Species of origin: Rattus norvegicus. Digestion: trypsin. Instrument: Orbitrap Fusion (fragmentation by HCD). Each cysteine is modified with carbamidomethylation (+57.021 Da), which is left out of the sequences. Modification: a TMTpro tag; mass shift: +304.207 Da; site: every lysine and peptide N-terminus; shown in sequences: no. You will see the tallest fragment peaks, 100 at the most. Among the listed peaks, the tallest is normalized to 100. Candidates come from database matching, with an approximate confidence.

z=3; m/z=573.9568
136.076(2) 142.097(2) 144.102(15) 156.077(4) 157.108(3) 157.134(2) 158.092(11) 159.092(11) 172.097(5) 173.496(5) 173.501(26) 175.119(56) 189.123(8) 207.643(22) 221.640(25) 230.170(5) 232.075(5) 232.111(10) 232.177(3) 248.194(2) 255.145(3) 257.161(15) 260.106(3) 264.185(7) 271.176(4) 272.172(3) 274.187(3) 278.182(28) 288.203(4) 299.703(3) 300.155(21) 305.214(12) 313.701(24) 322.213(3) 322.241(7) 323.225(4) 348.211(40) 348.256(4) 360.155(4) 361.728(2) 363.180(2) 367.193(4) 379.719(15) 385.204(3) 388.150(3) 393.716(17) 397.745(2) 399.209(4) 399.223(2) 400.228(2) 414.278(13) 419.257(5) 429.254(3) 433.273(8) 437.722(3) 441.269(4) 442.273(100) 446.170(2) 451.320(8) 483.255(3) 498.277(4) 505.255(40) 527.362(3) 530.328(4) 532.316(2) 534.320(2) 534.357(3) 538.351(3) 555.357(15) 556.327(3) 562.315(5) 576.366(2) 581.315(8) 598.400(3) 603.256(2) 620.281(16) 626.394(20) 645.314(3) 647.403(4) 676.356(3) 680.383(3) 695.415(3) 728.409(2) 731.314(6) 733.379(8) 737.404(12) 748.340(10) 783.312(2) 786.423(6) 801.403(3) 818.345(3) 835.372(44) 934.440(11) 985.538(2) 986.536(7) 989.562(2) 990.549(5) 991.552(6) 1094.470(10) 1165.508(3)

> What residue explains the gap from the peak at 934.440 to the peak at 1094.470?
The difference is 160.030, which corresponds to cysteine (C) with carbamidomethylation, residue mass 160.031.

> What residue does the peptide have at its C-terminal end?
Arginine (R)

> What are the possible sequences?
1. HLACVSQDGCLR (prob. 99%)

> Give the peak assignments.
175.12 (y_1); 288.20 (y_2); 505.26 (y_4); 620.28 (y_5); 748.34 (y_6); 835.37 (y_7); 934.44 (y_8); 1094.47 (y_9); 1165.51 (y_10); 442.27 (b_1); 221.64 (b_1++); 555.36 (b_2); 278.18 (b_2++); 626.39 (b_3); 313.70 (b_3++); 786.42 (b_4); 393.72 (b_4++); 157.11 (y_1-H2O); 158.09 (y_1-NH3); 271.18 (y_2-NH3); 603.26 (y_5-NH3); 731.31 (y_6-NH3); 818.35 (y_7-NH3); 414.28 (a_1); 527.36 (a_2); 598.40 (a_3); 232.08 (internal AC); 232.11 (internal CV-CO); 260.11 (internal CV); 446.17 (internal DGCL); 305.21 (cleaved tag)

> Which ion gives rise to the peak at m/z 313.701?
The peak at m/z 313.701 belongs to b_3++, i.e. the first 3 residues (HLA), charge 2+.

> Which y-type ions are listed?
y1, y2, y4, y5, y6, y7, y8, y9 and y10.